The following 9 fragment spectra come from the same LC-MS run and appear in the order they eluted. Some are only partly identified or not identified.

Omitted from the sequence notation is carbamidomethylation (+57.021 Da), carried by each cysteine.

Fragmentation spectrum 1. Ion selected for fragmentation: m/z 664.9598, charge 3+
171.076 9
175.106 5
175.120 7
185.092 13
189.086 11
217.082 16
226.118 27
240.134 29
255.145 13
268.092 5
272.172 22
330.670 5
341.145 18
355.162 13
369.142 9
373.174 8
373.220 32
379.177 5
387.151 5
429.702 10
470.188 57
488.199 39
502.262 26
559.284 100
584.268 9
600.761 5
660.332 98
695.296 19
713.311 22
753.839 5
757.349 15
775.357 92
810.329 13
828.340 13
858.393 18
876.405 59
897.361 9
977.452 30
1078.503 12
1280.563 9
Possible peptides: {"EKDDPQN(deam)STTTDTGETPR": "99%"}
Interpreted peaks: 559.284 -> y5, 660.332 -> y6, 775.357 -> y7, 876.405 -> y8, 470.188 -> b4-H2O, 488.199 -> b4, 373.220 -> y3, 977.452 -> y9, 240.134 -> b2-H2O, 226.118 -> internal PQ, 502.262 -> y4, 272.172 -> y2, 713.311 -> b6, 695.296 -> b6-H2O, 341.145 -> internal DPQ, 858.393 -> y8-H2O, 217.082 -> internal TD, 757.349 -> y7-H2O, 255.145 -> y2-NH3, 810.329 -> b7-H2O, 355.162 -> b3-H2O, 828.340 -> b7, 1078.503 -> y10, 189.086 -> internal ST, 429.702 -> y8-H2O²⁺, 897.361 -> b8-H2O, 171.076 -> internal ST-H2O, 1280.563 -> y12, 373.174 -> b3, 175.120 -> y1, 330.670 -> y6²⁺, 600.761 -> b11-H2O²⁺, 379.177 -> y7-H2O²⁺

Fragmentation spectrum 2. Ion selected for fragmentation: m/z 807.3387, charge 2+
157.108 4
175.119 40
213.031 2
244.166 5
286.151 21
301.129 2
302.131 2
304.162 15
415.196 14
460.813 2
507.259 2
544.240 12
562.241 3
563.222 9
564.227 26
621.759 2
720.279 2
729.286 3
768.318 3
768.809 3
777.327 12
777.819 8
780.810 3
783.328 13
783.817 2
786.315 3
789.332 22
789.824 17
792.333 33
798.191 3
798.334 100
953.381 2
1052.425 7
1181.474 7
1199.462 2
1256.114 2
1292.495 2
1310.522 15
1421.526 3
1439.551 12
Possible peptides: {"REEESAAAAEVEER plus a calcium ion in place of two protons (+37.947 Da), site not determined": "90%"}
Interpreted peaks: 798.334 -> parent-H2O²⁺, 175.119 -> y1, 286.151 -> b2, 304.162 -> y2, 1310.522 -> b12, 415.196 -> b3, 1439.551 -> b13, 544.240 -> b4, 1052.425 -> y10-H2O, 1181.474 -> b11, 157.108 -> y1-H2O, 729.286 -> y13²⁺, 1421.526 -> b13-H2O, 1199.462 -> y11, 720.279 -> b13²⁺, 1292.495 -> b12-H2O

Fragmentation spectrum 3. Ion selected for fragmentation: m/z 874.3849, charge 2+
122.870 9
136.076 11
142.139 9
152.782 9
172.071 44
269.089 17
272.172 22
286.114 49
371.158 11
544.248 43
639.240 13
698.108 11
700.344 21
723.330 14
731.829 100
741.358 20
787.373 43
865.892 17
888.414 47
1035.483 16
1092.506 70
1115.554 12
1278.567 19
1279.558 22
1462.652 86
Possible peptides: {"NGNPSGEGFTSGVTN(-nh3)NGR": "35%", "NGNPSGEGFTSGVTNN(-nh3)GR": "35%"}
Interpreted peaks (first sequence): 731.829 -> y15²⁺, 1462.652 -> y15, 1092.506 -> y11, 286.114 -> b3, 888.414 -> y9, 172.071 -> b2, 787.373 -> y8, 544.248 -> y5, 1278.567 -> y13, 269.089 -> b3-NH3, 1035.483 -> y10, 639.240 -> b7-NH3, 371.158 -> internal PSGE

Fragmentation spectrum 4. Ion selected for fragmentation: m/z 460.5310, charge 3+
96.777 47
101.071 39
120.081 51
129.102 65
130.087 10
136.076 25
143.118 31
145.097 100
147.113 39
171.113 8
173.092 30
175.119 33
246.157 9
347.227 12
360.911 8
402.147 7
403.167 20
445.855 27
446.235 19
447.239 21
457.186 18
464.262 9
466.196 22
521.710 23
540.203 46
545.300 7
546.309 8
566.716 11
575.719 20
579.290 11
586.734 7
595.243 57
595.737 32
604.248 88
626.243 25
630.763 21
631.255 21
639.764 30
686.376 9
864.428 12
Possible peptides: {"TAFETAPQYEGK plus a calcium ion in place of two protons (+37.947 Da), site not determined": "25%"}
Interpreted peaks: 145.097 -> a2, 604.248 -> y10²⁺, 129.102 -> y1-H2O, 595.243 -> y10-H2O²⁺, 120.081 -> Imm-F, 147.113 -> y1, 101.071 -> Imm-Q, 595.737 -> y10-NH3²⁺, 639.764 -> y11²⁺, 173.092 -> b2, 136.076 -> Imm-Y, 521.710 -> y9-H2O²⁺, 466.196 -> y8²⁺, 631.255 -> y11-NH3²⁺, 630.763 -> y11-H2O²⁺, 403.167 -> y10³⁺, 457.186 -> y8-H2O²⁺, 130.087 -> y1-NH3

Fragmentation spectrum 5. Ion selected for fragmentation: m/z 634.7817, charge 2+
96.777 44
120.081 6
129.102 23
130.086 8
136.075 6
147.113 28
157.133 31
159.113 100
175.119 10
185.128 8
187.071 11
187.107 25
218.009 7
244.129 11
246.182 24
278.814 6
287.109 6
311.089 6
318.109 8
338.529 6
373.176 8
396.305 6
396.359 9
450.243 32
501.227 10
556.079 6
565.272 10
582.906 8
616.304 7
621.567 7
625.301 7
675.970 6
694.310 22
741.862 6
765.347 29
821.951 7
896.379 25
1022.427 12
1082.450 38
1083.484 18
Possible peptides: {"SVGEMAEN(deam)QFR": "99%"}
Interpreted peaks: 159.113 -> a2, 1082.450 -> y9, 450.243 -> y3, 765.347 -> y6, 187.107 -> b2, 896.379 -> y7, 694.310 -> y5, 187.071 -> internal GE, 244.129 -> b3, 565.272 -> y4, 175.119 -> y1, 373.176 -> b4, 318.109 -> internal GEM, 120.081 -> Imm-F

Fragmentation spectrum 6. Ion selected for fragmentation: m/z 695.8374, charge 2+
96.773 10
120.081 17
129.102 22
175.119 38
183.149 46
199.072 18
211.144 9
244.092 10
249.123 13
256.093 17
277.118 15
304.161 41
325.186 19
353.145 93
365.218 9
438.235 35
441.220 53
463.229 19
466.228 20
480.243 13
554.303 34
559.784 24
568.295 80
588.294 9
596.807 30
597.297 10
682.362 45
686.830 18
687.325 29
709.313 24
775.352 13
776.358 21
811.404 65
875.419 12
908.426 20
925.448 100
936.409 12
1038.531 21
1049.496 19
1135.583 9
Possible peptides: {"TN(-nh3)GPLNEQLHER": "75%"}
Interpreted peaks: 925.448 -> y7, 353.145 -> b4, 568.295 -> y9²⁺, 811.404 -> y6, 441.220 -> y3, 183.149 -> internal PL-CO, 682.362 -> y5, 304.161 -> y2, 175.119 -> y1, 438.235 -> a5, 554.303 -> y4, 596.807 -> y10²⁺, 687.325 -> parent-NH3²⁺, 559.784 -> y9-NH3²⁺, 709.313 -> b7, 1038.531 -> y8, 908.426 -> y7-NH3, 466.228 -> b5, 463.229 -> y7²⁺, 325.186 -> internal PLN, 199.072 -> b2, 686.830 -> parent-H2O²⁺, 256.093 -> b3, 244.092 -> internal NE, 1135.583 -> y9, 211.144 -> internal PL, 588.294 -> y10-NH3²⁺

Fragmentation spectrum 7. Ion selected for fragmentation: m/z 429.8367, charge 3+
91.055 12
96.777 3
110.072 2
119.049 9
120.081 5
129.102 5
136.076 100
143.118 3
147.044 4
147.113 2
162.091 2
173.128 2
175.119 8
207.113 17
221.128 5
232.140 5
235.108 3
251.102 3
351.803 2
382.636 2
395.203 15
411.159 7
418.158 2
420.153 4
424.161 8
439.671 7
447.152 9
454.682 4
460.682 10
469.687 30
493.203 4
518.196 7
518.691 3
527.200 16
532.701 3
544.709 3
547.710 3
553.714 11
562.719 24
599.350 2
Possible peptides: {"YADVGSFDYGR + a calcium ion in place of two protons (+37.947 Da) (site open)": "90%"}
Interpreted peaks: 136.076 -> Imm-Y, 469.687 -> y8²⁺, 562.719 -> y10²⁺, 207.113 -> a2, 527.200 -> y9²⁺, 395.203 -> y3, 553.714 -> y10-H2O²⁺, 460.682 -> y8-H2O²⁺, 424.161 -> parent-NH3³⁺, 175.119 -> y1, 518.196 -> y9-H2O²⁺, 232.140 -> y2, 120.081 -> Imm-F, 420.153 -> y7²⁺, 518.691 -> y9-NH3²⁺, 235.108 -> b2, 351.803 -> y9³⁺, 382.636 -> y6-H2O²⁺

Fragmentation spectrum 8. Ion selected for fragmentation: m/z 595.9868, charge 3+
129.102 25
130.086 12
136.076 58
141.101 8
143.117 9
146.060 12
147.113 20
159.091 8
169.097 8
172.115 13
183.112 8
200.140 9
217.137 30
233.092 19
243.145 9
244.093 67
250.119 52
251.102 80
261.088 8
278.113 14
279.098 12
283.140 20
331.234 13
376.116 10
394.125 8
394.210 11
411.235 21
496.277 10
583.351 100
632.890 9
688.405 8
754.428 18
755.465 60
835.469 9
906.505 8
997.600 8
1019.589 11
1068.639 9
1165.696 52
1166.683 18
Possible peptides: {"N(deam)YDQVPANKPIVDAIK": "65%", "NYDQVPANKPIVDAIK via the M+1 peak": "35%"}
Interpreted peaks (first sequence): 583.351 -> y11²⁺, 251.102 -> a2, 244.093 -> internal DQ, 755.465 -> y7, 136.076 -> Imm-Y, 1165.696 -> y11, 129.102 -> y1-H2O, 411.235 -> internal PANK, 283.140 -> internal PAN, 147.113 -> y1, 754.428 -> y14²⁺, 331.234 -> y3, 130.086 -> y1-NH3, 279.098 -> b2, 496.277 -> internal PIVDA, 376.116 -> b3-H2O, 1068.639 -> y10, 632.890 -> y12²⁺, 243.145 -> internal NK, 997.600 -> y9, 169.097 -> internal PA, 394.125 -> b3, 261.088 -> b2-H2O, 688.405 -> y13-NH3²⁺, 141.101 -> internal PA-CO

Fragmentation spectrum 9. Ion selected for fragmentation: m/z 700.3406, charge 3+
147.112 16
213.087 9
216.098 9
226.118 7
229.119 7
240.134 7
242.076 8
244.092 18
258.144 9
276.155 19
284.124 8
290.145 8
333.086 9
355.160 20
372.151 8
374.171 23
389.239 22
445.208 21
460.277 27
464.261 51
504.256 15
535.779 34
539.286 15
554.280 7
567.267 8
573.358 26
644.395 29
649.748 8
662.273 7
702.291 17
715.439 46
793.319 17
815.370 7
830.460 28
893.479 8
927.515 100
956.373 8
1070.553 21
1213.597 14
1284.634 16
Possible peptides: {"GAQN(deam)GCIIAGDNPDAALALEK": "95%"}
Interpreted peaks: 927.515 -> y9, 464.261 -> y9²⁺, 715.439 -> y7, 644.395 -> y6, 830.460 -> y8, 460.277 -> y4, 573.358 -> y5, 389.239 -> y3, 355.160 -> internal PDAA, 276.155 -> y2, 244.092 -> internal QN(deam), 702.291 -> b7, 147.112 -> y1, 1284.634 -> y13, 1213.597 -> y12, 213.087 -> internal PD, 333.086 -> internal N(deam)GC, 216.098 -> internal QN(deam)-CO, 258.144 -> y2-H2O, 372.151 -> b4, 284.124 -> internal PDA, 815.370 -> b8

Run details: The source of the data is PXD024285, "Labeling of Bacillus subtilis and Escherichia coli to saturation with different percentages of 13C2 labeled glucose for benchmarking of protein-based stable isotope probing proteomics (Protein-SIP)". Species in the dataset: Escherichia coli and Bacillus subtilis subsp. subtilis 6051-HGW. Benchmark for protein-based stable isotope probing: Escherichia coli and Bacillus subtilis pure cultures were grown to saturation labeling with glucose in which 0 to 10% was replaced by single-carbon labeled 13C2 glucose (eight levels, triplicate cultures). Proteomes were measured to test algorithms estimating 13C content of peptides. Conditions of this sample: strain: K12; material: cells; medium: M9 minimal medium with glucose; treatment: glucose-2-13C labeling; dose: 0% 13C2 glucose (natural abundance). Digestion: trypsin. MS2 spectra: HCD, acquired on Q Exactive Plus.